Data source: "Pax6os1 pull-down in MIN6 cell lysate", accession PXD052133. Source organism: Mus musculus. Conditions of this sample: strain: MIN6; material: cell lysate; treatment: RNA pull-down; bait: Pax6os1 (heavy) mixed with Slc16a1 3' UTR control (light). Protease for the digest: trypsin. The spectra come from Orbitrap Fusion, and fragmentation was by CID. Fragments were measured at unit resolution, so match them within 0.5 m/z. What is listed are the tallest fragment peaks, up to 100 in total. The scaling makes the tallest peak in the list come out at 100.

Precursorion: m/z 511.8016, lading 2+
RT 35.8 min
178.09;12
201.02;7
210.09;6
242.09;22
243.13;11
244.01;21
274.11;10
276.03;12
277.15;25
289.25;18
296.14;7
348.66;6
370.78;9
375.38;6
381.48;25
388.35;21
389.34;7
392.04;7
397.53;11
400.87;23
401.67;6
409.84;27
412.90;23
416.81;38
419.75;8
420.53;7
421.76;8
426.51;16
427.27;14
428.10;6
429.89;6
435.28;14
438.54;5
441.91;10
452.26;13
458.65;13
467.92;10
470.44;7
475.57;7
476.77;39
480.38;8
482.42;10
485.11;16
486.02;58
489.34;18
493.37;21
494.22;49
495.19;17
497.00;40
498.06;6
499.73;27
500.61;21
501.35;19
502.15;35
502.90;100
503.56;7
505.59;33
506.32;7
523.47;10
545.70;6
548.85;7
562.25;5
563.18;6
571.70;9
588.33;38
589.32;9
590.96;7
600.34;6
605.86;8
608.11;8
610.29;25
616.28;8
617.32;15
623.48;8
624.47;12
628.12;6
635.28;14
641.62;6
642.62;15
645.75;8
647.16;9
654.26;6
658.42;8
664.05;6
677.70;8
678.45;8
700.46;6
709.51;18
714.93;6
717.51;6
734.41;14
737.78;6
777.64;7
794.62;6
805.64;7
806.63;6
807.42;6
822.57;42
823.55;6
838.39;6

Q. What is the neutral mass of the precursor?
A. 1021.589 Da, i.e. (m/z − 1.00728) × 2.

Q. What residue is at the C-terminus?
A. Lysine (K)

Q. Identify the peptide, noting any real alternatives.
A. VTLVSAAPEK[Label:13C(6)15N(2)]
P(correct): 98%

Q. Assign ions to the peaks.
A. [(381.48, "y3"), (452.26, "y4"), (523.47, "y5"), (610.29, "y6"), (709.51, "y7"), (822.57, "y8"), (642.62, "b7"), (435.28, "y4-NH3"), (506.32, "y5-NH3"), (482.42, "b5-H2O"), (624.47, "b7-H2O"), (502.90, "prec-H2O++"), (823.55, "y8 isotope")]

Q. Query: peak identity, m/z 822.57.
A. Identity of m/z 822.57: y8 - the last 8 residues (LVSAAPEK), charge 1+.

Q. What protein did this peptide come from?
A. Acyl-coenzyme A thioesterase 13 (Acot13, Q9CQR4), residues 28 to 37.

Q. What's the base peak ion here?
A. What appears at m/z 502.90 is prec-H2O++, namely the whole peptide after loss of water.